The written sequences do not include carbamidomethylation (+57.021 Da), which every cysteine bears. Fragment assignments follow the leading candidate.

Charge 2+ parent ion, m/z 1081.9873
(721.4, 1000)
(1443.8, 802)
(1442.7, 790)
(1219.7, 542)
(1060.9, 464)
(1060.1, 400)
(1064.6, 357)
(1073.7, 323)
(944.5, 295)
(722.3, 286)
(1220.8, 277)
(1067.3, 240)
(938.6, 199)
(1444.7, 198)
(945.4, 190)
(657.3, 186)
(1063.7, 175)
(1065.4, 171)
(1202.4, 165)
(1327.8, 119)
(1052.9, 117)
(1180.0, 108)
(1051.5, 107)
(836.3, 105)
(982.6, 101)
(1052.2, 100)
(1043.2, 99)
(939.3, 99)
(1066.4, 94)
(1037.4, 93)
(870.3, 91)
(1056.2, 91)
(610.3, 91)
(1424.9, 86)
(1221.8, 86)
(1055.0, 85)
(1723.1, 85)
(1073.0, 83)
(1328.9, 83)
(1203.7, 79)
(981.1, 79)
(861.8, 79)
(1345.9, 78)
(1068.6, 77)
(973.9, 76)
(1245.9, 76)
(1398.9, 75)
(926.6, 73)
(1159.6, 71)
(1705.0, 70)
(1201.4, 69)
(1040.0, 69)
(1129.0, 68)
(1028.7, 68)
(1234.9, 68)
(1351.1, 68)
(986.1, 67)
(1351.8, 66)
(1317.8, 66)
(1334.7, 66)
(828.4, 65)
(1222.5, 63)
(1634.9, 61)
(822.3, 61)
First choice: no peptide assigned
Measured neutral mass: 2161.960 Da

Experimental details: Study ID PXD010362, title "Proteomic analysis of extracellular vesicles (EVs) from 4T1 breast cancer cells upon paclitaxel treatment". The sample was taken from Mus musculus. Sample details: strain: 4T1; material: extracellular vesicles; treatment: paclitaxel; time: 72 h; medium: EV-depleted medium with 5% FBS. Instrument: LTQ Orbitrap Elite. Fragments were measured at unit resolution, so match them within 0.5 m/z.